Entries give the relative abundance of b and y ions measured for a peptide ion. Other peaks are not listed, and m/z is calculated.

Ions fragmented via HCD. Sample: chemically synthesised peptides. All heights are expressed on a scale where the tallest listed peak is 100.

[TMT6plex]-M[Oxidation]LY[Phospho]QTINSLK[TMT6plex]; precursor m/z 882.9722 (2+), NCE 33
1) 376.276   100 (y1)
2) 377.206   37 (b1)
3) 489.360   25 (y2)
4) 490.290   13 (b2)
5) 576.392   37 (y3)
6) 690.435   56 (y4)
7) 733.319   9 (b3)
8) 803.519   23 (y5)
9) 904.567   25 (y6)
10) 962.426   6 (b5)
11) 1032.625   19 (y7)
12) 1075.510   7 (b6)
13) 1189.553   8 (b7)
14) 1275.655   15 (y8)
15) 1388.739   17 (y9)

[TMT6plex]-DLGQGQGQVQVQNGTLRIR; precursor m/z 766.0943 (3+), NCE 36
1) 175.119   68 (y1)
2) 279.198   5 (y4^2+)
3) 288.203   16 (y2)
4) 345.197   58 (b1)
5) 358.232   15 (y6^2+)
6) 415.254   4 (y7^2+)
7) 444.304   5 (y3)
8) 458.281   32 (b2)
9) 479.283   7 (y8^2+)
10) 515.303   36 (b3)
11) 528.817   10 (y9^2+)
12) 557.388   3 (y4)
13) 592.847   13 (y10^2+)
14) 642.381   17 (y11^2+)
15) 643.361   83 (b4)
16) 658.436   3 (y5)
17) 700.383   45 (b5)
18) 706.410   11 (y12^2+)
19) 715.457   8 (y6)
20) 734.921   17 (y13^2+)
21) 798.950   6 (y14^2+)
22) 827.461   25 (y15^2+)
23) 828.441   54 (b6)
24) 885.463   43 (b7)
25) 891.490   9 (y16^2+)
26) 920.001   42 (y17^2+)
27) 957.559   24 (y8)
28) 976.543   100 (y18^2+)
29) 1005.040   25 (b17^2+)
30) 1013.521   79 (b8)
31) 1056.627   16 (y9)
32) 1061.582   34 (b18^2+)
33) 1112.590   36 (b9)
34) 1184.686   17 (y10)
35) 1240.648   22 (b10)
36) 1283.754   7 (y11)
37) 1339.717   7 (b11)

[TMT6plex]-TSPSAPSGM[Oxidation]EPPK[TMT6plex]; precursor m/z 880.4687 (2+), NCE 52
1) 331.218   71 (b1)
2) 376.276   100 (y1)
3) 418.250   61 (b2)
4) 473.328   77 (y2)
5) 515.303   2 (b3)
6) 570.381   45 (y3)
7) 602.335   40 (b4)
8) 673.372   21 (b5)
9) 699.424   1 (y4)
10) 857.457   2 (b7)
11) 914.478   4 (b8)

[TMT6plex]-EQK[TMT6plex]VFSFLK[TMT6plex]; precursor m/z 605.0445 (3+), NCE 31
1) 359.213   25 (b1)
2) 376.276   47 (y1)
3) 422.768   45 (b3^2+)
4) 472.302   95 (b4^2+)
5) 487.271   12 (b2)
6) 489.360   38 (y2)
7) 545.837   100 (b5^2+)
8) 589.353   61 (b6^2+)
9) 636.428   31 (y3)
10) 662.887   53 (b7^2+)
11) 663.931   19 (y7^2+)
12) 719.429   47 (b8^2+)
13) 723.460   64 (y4)
14) 727.960   48 (y8^2+)
15) 870.529   58 (y5)
16) 943.598   5 (b4)
17) 969.597   20 (y6)

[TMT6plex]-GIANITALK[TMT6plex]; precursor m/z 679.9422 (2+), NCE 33
1) 287.192   37 (b1)
2) 376.276   88 (y1)
3) 400.276   75 (b2)
4) 471.313   44 (b3)
5) 489.360   40 (y2)
6) 560.397   46 (y3)
7) 585.356   75 (b4)
8) 661.445   100 (y4)
9) 698.440   67 (b5)
10) 774.529   25 (y5)
11) 799.488   35 (b6)
12) 870.525   41 (b7)
13) 888.572   41 (y6)
14) 959.609   59 (y7)
15) 983.609   38 (b8)
16) 1072.693   9 (y8)

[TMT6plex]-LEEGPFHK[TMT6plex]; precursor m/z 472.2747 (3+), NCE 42
1) 257.171   40 (y2^2+)
2) 330.705   3 (y3^2+)
3) 343.254   28 (b1)
4) 376.276   100 (y1)
5) 379.232   2 (y4^2+)
6) 407.742   3 (y5^2+)
7) 472.297   53 (b2)
8) 513.335   50 (y2)
9) 601.339   40 (b3)
10) 658.361   82 (b4)
11) 660.403   13 (y3)
12) 755.414   5 (b5)
13) 757.456   2 (y4)
14) 814.477   2 (y5)
15) 902.482   5 (b6)

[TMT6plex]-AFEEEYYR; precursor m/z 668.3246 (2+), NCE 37
1) 175.119   69 (y1)
2) 301.207   30 (b1)
3) 338.182   11 (y2)
4) 448.276   19 (b2)
5) 501.246   35 (y3)
6) 577.318   32 (b3)
7) 630.288   24 (y4)
8) 706.361   55 (b4)
9) 759.331   23 (y5)
10) 835.404   100 (b5)
11) 888.373   12 (y6)
12) 998.467   36 (b6)
13) 1035.442   27 (y7)

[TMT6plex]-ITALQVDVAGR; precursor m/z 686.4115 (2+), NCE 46
1) 175.119   48 (y1)
2) 232.140   11 (y2)
3) 303.178   13 (y3)
4) 343.254   41 (b1)
5) 402.246   100 (y4)
6) 444.302   37 (b2)
7) 515.339   73 (b3)
8) 517.273   9 (y5)
9) 616.341   6 (y6)
10) 628.423   44 (b4)
11) 744.400   5 (y7)
12) 756.482   28 (b5)
13) 855.550   3 (b6)
14) 857.484   6 (y8)
15) 928.521   8 (y9)
16) 970.577   18 (b7)
17) 1029.569   13 (y10)

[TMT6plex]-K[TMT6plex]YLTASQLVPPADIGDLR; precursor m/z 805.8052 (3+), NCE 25
1) 288.203   10 (y2)
2) 432.291   1 (b3^2+)
3) 477.256   25 (y9^2+)
4) 518.334   2 (b5^2+)
5) 526.790   1 (y10^2+)
6) 561.850   2 (b6^2+)
7) 573.336   5 (y5)
8) 625.879   12 (b7^2+)
9) 682.421   39 (b8^2+)
10) 731.955   100 (b9^2+)
11) 780.482   1 (b10^2+)
12) 856.452   3 (y8)
13) 922.040   3 (b13^2+)
14) 953.505   62 (y9)
15) 1052.573   7 (y10)
16) 1064.606   4 (b16^2+)
17) 1165.658   3 (y11)
18) 1363.835   2 (b8)
19) 1462.903   10 (b9)

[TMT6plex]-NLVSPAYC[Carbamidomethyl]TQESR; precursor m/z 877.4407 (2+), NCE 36
1) 175.119   21 (y1)
2) 262.151   42 (y2)
3) 344.213   100 (b1)
4) 391.194   6 (y3)
5) 457.297   93 (b2)
6) 519.252   5 (y4)
7) 556.366   67 (b3)
8) 620.300   7 (y5)
9) 643.398   46 (b4)
10) 740.450   1 (b5)
11) 780.331   7 (y6)
12) 811.488   24 (b6)
13) 943.394   6 (y7)
14) 974.551   11 (b7)
15) 1014.431   5 (y8)
16) 1111.484   38 (y9)
17) 1134.582   4 (b8)
18) 1198.516   42 (y10)
19) 1235.629   2 (b9)
20) 1297.584   22 (y11)
21) 1363.688   1 (b10)
22) 1410.668   11 (y12)
23) 1492.730   2 (b11)
24) 1579.762   5 (b12)

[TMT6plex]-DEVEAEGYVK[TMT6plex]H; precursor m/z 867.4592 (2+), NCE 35
1) 156.077   94 (y1)
2) 345.197   56 (b1)
3) 474.240   64 (b2)
4) 513.335   43 (y2)
5) 573.308   38 (b3)
6) 612.403   21 (y3)
7) 702.351   52 (b4)
8) 773.388   43 (b5)
9) 775.466   10 (y4)
10) 789.924   100 (b10^2+)
11) 832.488   36 (y5)
12) 902.430   48 (b6)
13) 959.452   28 (b7)
14) 961.530   12 (y6)
15) 1122.515   37 (b8)
16) 1161.610   13 (y8)
17) 1221.584   26 (b9)